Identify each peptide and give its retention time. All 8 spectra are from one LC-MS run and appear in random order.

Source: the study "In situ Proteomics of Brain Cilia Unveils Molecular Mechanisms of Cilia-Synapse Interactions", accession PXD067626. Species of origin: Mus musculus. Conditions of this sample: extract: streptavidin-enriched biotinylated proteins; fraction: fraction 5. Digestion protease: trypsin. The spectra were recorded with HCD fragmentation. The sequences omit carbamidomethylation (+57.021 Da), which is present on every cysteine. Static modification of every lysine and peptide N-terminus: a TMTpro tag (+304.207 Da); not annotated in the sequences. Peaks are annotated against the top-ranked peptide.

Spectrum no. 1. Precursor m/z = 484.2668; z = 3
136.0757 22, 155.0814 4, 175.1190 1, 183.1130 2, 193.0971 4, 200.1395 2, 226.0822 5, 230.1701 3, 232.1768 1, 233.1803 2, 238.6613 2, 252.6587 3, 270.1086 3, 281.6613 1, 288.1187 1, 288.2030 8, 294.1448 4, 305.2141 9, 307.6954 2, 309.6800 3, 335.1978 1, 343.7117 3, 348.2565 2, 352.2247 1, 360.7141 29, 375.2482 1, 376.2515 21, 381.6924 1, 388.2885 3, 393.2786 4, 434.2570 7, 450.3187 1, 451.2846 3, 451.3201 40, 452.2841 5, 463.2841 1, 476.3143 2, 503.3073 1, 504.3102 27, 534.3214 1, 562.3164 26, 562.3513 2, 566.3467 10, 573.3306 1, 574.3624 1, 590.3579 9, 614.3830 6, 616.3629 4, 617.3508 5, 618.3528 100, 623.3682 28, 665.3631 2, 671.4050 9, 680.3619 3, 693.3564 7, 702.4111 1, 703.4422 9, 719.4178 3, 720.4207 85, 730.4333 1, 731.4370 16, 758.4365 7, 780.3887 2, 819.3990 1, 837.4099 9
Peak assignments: {"451.3201": "y1 +K", "614.3830": "y2 +Y", "307.6954": "y2++", "671.4050": "y3 +G", "758.4365": "y4 +S", "434.2570": "b1 +E", "562.3164": "b2 +Q", "693.3564": "b3 +M", "780.3887": "b4 +S", "837.4099": "b5 +G", "819.3990": "b5-H2O", "534.3214": "a2", "665.3631": "a3", "136.0757": "Imm-Y", "305.2141": "intact tag"}
Potential peptides:
#1 EQMSGYK - 0.99
RT (min): 26.4

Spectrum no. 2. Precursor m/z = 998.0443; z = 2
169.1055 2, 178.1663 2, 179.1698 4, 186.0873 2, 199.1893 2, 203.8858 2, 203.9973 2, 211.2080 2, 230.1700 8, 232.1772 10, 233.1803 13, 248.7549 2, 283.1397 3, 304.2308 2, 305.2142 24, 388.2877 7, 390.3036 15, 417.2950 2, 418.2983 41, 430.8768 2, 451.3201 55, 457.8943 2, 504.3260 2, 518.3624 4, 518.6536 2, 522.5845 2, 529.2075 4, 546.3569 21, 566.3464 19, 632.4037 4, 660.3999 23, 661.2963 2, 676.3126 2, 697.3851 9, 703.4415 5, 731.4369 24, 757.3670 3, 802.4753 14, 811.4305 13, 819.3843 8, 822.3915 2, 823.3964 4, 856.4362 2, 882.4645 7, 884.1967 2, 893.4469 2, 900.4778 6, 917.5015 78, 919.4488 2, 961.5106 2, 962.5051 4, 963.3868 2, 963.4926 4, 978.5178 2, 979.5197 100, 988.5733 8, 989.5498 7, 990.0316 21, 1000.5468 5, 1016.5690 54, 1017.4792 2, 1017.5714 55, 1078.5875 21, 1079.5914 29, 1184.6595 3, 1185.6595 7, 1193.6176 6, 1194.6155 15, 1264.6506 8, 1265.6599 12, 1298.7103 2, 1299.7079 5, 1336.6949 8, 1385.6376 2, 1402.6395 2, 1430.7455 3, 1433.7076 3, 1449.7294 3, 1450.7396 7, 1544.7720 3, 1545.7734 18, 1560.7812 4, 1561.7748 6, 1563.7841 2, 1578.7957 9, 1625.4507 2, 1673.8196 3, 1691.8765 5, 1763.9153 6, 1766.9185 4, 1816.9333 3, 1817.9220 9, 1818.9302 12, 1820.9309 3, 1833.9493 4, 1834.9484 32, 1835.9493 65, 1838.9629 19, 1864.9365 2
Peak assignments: {"451.3201": "y1 +K", "566.3464": "y2 +D", "697.3851": "y3 +M", "811.4305": "y4 +N", "882.4645": "y5 +A", "979.5197": "y6 +P", "1078.5875": "y7 +V", "1193.6176": "y8 +D", "1264.6506": "y9 +A", "1449.7294": "y11 +NA", "418.2983": "b1 +L", "546.3569": "b2 +Q", "660.3999": "b3 +N", "731.4369": "b4 +A", "802.4753": "b5 +A", "917.5015": "b6 +D", "1016.5690": "b7 +V", "1184.6595": "b9 +PA", "1298.7103": "b10 +N", "1544.7720": "b12 +MD", "961.5106": "y6-H2O", "900.4778": "b6-NH3", "390.3036": "a1", "518.3624": "a2", "632.4037": "a3", "703.4415": "a4", "988.5733": "a7", "186.0873": "int. NA", "283.1397": "int. PAN", "529.2075": "int. PANMD", "305.2142": "intact tag", "1017.5714": "b7 isotope", "1265.6599": "y9 isotope"}
Potential peptides:
#1 LQNAADVPANMDK - 0.99
RT (min): 52.0

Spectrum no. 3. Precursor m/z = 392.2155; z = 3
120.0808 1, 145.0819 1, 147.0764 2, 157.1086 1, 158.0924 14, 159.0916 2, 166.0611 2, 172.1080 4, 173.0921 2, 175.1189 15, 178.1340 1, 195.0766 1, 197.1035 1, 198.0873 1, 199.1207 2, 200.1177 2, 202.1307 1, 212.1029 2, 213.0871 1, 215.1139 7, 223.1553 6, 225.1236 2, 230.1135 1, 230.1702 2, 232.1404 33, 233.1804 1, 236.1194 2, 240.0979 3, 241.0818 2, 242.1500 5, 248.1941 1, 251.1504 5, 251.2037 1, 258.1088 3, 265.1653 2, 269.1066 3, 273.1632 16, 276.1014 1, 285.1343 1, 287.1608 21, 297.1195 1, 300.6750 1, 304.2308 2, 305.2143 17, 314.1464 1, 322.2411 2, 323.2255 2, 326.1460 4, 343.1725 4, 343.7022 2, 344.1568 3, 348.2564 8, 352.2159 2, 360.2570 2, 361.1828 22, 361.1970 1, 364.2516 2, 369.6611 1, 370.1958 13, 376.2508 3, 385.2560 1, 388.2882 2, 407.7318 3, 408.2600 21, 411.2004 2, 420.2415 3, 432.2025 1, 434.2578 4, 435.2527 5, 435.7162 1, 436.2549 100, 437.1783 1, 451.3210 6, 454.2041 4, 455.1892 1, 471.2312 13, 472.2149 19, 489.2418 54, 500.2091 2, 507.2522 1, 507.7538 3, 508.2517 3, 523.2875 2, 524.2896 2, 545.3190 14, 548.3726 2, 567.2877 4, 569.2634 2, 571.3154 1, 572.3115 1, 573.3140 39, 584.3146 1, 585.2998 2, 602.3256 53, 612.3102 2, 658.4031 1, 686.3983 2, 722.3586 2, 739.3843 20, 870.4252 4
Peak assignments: {"175.1189": "y1 +R", "232.1404": "y2 +G", "361.1828": "y3 +E", "489.2418": "y4 +Q", "602.3256": "y5 +L", "739.3843": "y6 +H", "370.1958": "y6++", "436.2549": "b1 +M", "573.3140": "b2 +H", "287.1608": "b2++", "686.3983": "b3 +L", "343.7022": "b3++", "407.7318": "b4++ +Q", "157.1086": "y1-H2O", "158.0924": "y1-NH3", "215.1139": "y2-NH3", "343.1725": "y3-H2O", "344.1568": "y3-NH3", "471.2312": "y4-H2O", "472.2149": "y4-NH3", "236.1194": "y4-H2O++", "584.3146": "y5-H2O", "585.2998": "y5-NH3", "722.3586": "y6-NH3", "408.2600": "a1", "545.3190": "a2", "658.4031": "a3", "223.1553": "int. HL-CO", "230.1135": "int. QE-CO", "240.0979": "int. QE-H2O", "242.1500": "int. LQ", "251.1504": "int. HL", "258.1088": "int. QE", "508.2517": "int. HLQE", "305.2143": "intact tag"}
Potential peptides:
#1 MHLQEGR - 0.99
RT (min): 15.4

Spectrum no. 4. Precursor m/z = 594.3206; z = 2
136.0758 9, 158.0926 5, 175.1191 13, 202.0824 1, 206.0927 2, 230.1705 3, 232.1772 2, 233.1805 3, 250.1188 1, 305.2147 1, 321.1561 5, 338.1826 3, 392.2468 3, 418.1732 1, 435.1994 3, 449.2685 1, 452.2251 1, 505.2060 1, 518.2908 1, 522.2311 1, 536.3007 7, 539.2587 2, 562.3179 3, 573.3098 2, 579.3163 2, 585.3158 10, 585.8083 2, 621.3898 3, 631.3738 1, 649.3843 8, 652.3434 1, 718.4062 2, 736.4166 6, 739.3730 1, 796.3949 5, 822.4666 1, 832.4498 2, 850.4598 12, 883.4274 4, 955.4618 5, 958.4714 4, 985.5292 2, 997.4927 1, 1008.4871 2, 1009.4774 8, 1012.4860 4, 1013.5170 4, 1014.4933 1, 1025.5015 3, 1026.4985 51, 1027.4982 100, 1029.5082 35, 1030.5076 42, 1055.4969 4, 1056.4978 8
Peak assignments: {"175.1191": "y1 +R", "338.1826": "y2 +Y", "452.2251": "y3 +N", "539.2587": "y4 +S", "652.3434": "y5 +I", "739.3730": "y6 +S", "796.3949": "y7 +G", "392.2468": "b1 +S", "449.2685": "b2 +G", "536.3007": "b3 +S", "649.3843": "b4 +I", "736.4166": "b5 +S", "850.4598": "b6 +N", "1013.5170": "b7 +Y", "158.0926": "y1-NH3", "321.1561": "y2-NH3", "435.1994": "y3-NH3", "522.2311": "y4-NH3", "518.2908": "b3-H2O", "631.3738": "b4-H2O", "718.4062": "b5-H2O", "832.4498": "b6-H2O", "621.3898": "a4", "822.4666": "a6", "985.5292": "a7", "585.3158": "parent-H2O++", "585.8083": "parent-NH3++", "136.0758": "Imm-Y", "305.2147": "intact tag"}
Potential peptides:
#1 SGSISNYR - 0.99
RT (min): 15.6

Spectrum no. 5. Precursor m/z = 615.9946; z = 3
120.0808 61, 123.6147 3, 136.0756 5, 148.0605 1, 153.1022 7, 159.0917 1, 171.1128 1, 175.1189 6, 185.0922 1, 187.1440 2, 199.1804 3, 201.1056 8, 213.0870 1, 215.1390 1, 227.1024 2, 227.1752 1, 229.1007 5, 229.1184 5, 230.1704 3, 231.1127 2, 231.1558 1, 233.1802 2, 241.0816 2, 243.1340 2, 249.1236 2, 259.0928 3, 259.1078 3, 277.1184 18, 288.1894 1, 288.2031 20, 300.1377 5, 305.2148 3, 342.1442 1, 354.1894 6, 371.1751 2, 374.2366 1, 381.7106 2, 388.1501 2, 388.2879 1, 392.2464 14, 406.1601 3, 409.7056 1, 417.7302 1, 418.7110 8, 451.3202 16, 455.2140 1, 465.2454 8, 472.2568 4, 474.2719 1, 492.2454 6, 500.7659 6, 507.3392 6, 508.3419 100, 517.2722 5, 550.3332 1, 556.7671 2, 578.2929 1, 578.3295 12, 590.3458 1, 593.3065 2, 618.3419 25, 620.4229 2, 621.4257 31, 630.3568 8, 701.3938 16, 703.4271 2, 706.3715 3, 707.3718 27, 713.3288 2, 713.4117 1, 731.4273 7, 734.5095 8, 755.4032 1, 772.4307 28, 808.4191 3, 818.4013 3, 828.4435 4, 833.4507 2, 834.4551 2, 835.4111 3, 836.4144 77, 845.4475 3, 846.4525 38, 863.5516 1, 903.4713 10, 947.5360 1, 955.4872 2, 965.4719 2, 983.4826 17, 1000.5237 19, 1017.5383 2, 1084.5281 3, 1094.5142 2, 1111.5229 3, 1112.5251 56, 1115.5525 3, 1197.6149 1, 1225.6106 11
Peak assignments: {"175.1189": "y1 +R", "288.2031": "y2 +I", "517.2722": "y4 +ND", "630.3568": "y5 +L", "701.3938": "y6 +A", "772.4307": "y7 +A", "903.4713": "y8 +M", "1000.5237": "y9 +P", "500.7659": "y9++", "1115.5525": "y10 +D", "392.2464": "b1 +S", "618.3419": "b3 +PE", "731.4273": "b4 +L", "846.4525": "b5 +D", "755.4032": "y7-NH3", "713.4117": "b4-H2O", "828.4435": "b5-H2O", "590.3458": "a3", "703.4271": "a4", "300.1377": "int. PMA", "371.1751": "int. PMAA", "455.2140": "int. PELD", "305.2148": "intact tag"}
Potential peptides:
#1 SPELDPMAALNDIR - 0.99
RT (min): 76.3

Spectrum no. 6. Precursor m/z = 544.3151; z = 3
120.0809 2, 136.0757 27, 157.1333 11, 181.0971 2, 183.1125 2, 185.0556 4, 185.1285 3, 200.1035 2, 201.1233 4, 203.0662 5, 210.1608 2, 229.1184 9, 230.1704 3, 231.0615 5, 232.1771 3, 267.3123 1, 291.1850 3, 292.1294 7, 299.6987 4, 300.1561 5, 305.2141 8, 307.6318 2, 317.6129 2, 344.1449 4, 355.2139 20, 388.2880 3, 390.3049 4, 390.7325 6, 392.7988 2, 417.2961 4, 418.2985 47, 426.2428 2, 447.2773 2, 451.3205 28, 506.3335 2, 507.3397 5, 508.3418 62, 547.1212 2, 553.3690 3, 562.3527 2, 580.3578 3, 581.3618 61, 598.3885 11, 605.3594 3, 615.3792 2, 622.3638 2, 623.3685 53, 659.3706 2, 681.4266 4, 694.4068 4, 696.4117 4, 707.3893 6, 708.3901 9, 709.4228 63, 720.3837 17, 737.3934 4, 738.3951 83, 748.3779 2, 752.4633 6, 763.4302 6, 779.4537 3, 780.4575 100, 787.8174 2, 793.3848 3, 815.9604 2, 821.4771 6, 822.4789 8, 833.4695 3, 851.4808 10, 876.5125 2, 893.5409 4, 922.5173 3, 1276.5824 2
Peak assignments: {"451.3205": "y1 +K", "508.3418": "y2 +G", "623.3685": "y3 +D", "738.3951": "y4 +D", "851.4808": "y5 +L", "426.2428": "y5++", "922.5173": "y6 +A", "418.2985": "b1 +L", "581.3618": "b2 +Y", "709.4228": "b3 +Q", "780.4575": "b4 +A", "893.5409": "b5 +L", "605.3594": "y3-H2O", "720.3837": "y4-H2O", "833.4695": "y5-H2O", "763.4302": "b4-NH3", "876.5125": "b5-NH3", "390.3049": "a1", "553.3690": "a2", "681.4266": "a3", "752.4633": "a4", "157.1333": "int. AL-CO", "185.1285": "int. AL", "200.1035": "int. QA", "201.1233": "int. LD-CO", "203.0662": "int. DD-CO", "229.1184": "int. LD", "231.0615": "int. DD", "292.1294": "int. YQ", "300.1561": "int. ALD", "344.1449": "int. LDD", "136.0757": "Imm-Y", "305.2141": "intact tag"}
Potential peptides:
#1 LYQALDDGK - 0.99
RT (min): 59.7

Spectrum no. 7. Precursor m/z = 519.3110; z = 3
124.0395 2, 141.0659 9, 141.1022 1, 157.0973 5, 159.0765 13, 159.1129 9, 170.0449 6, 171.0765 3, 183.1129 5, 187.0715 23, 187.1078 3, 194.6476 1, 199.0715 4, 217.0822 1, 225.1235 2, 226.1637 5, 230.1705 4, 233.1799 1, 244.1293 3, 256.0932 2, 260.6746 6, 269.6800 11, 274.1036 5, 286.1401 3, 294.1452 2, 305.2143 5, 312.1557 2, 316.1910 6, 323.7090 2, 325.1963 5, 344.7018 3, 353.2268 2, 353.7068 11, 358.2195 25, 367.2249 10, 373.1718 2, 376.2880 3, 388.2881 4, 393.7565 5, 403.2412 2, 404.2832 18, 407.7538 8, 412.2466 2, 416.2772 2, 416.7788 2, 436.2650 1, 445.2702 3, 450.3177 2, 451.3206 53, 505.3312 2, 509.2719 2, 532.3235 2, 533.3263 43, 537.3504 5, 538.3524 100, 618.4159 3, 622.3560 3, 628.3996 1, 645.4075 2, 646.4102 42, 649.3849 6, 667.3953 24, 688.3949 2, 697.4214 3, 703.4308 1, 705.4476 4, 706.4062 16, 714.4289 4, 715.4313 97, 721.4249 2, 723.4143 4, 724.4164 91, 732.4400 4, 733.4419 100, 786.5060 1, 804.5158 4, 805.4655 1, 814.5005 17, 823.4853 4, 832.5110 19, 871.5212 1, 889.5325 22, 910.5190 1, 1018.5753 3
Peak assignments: {"451.3206": "y1 +K", "226.1637": "y1++", "538.3524": "y2 +S", "269.6800": "y2++", "667.3953": "y3 +E", "724.4164": "y4 +G", "823.4853": "y5 +V", "412.2466": "y5++", "910.5190": "y6 +S", "404.2832": "b1 +V", "533.3263": "b2 +E", "646.4102": "b3 +L", "733.4419": "b4 +S", "832.5110": "b5 +V", "889.5325": "b6 +G", "1018.5753": "b7 +E", "260.6746": "y2-H2O++", "649.3849": "y3-H2O", "325.1963": "y3-H2O++", "706.4062": "y4-H2O", "353.7068": "y4-H2O++", "403.2412": "y5-H2O++", "628.3996": "b3-H2O", "715.4313": "b4-H2O", "814.5005": "b5-H2O", "871.5212": "b6-H2O", "376.2880": "a1", "505.3312": "a2", "618.4159": "a3", "705.4476": "a4", "804.5158": "a5", "157.0973": "int. VG", "159.0765": "int. GE-CO", "159.1129": "int. SV-CO", "187.0715": "int. GE", "187.1078": "int. SV", "199.0715": "int. ES-H2O", "217.0822": "int. ES", "244.1293": "int. SVG", "256.0932": "int. GES-H2O", "274.1036": "int. GES", "286.1401": "int. VGE", "373.1718": "int. SVGE", "305.2143": "intact tag"}
Potential peptides:
#1 VELSVGESK - 0.99
RT (min): 49.6

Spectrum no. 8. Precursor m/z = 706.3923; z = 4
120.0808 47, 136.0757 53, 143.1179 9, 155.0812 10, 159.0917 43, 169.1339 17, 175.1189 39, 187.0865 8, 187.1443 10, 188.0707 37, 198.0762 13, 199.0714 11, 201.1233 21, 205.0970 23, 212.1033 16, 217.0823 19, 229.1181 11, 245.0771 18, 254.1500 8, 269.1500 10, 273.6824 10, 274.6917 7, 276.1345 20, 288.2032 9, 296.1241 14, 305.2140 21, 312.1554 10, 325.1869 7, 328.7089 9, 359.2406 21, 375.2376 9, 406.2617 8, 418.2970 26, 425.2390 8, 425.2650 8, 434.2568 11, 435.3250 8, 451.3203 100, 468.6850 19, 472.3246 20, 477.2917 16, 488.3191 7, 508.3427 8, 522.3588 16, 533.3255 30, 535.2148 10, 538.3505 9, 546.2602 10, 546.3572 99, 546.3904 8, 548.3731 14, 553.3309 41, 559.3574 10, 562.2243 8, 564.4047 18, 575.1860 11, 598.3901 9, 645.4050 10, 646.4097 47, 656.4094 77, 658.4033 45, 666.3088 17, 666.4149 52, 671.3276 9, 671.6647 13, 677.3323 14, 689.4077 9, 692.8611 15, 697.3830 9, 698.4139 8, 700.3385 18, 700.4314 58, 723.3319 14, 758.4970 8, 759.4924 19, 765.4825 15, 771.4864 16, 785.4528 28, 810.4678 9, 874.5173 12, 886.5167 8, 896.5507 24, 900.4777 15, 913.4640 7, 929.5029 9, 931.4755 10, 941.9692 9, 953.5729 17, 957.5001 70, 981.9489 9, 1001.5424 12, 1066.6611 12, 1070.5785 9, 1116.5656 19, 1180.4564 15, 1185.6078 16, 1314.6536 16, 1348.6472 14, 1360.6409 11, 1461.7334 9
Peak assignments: {"175.1189": "y1 +R", "288.2032": "y2 +L", "375.2376": "y3 +S", "488.3191": "y4 +L", "559.3574": "y5 +A", "656.4094": "y6 +P", "328.7089": "y6++", "785.4528": "y7 +E", "900.4777": "y8 +D", "957.5001": "y9 +G", "1070.5785": "y10 +L", "1185.6078": "y11 +D", "1314.6536": "y12 +E", "418.2970": "b1 +L", "546.3572": "b2 +Q", "700.4314": "b4 +PG", "896.5507": "b6 +PV", "953.5729": "b7 +G", "1066.6611": "b8 +L", "254.1500": "int. GPV", "305.2140": "intact tag"}
Potential peptides:
#1 LQPGPVGLLDTIEDLGDEPALSLR - 0.99
RT (min): 85.7